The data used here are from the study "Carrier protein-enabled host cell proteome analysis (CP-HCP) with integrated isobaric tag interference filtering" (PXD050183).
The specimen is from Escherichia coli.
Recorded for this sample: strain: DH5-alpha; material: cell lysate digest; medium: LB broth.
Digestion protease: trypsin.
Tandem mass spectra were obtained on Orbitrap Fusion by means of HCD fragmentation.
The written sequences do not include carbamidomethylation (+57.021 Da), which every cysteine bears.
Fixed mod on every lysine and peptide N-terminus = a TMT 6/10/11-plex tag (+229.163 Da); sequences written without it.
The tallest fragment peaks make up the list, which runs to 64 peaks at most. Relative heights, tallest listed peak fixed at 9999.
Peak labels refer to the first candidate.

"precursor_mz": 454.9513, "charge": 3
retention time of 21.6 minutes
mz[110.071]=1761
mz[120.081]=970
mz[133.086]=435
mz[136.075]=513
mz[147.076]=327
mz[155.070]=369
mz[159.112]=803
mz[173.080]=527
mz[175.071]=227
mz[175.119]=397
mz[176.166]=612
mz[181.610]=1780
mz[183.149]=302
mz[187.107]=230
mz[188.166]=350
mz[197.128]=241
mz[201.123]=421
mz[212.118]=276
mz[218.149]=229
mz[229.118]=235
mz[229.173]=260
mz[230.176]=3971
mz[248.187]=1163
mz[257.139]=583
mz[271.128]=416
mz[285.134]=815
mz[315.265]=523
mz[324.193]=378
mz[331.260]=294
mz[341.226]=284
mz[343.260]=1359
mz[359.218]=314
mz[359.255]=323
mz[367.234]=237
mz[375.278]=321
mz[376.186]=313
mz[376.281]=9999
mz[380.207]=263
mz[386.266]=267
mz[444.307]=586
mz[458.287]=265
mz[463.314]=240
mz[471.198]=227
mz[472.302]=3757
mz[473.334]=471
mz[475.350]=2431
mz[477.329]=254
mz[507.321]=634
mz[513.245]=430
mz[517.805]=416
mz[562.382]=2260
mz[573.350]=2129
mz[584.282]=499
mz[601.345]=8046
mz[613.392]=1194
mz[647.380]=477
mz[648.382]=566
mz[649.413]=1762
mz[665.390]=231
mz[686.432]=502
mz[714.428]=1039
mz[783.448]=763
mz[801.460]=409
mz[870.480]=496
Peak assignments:
y1 +K 376.28
y2 +V 475.35
y3 +S 562.38
y4 +S 649.41
b1 +L 343.26
b2 +E 472.30
b3 +E 601.35
b4 +I 714.43
b5 +S 801.46
y1-NH3 359.26
b5-H2O 783.45
b6-H2O 870.48
a1 315.27
a2 444.31
a3 573.35
a4 686.43
Rank 1: LEEISSVK (prob. 99%)
PTMs: only the fixed ones; Chemical formula: C55[13C]8H109N11[15N]2O19; Monoisotopic mass: 1361.8172 Da; Precursor mass error: +10.9 ppm; Intensity explained: 58%; Protein: Citrate synthase (gltA, P0ABH7); Location: 276-283; Taxon: Escherichia coli; Order not fixed by the main ion series: none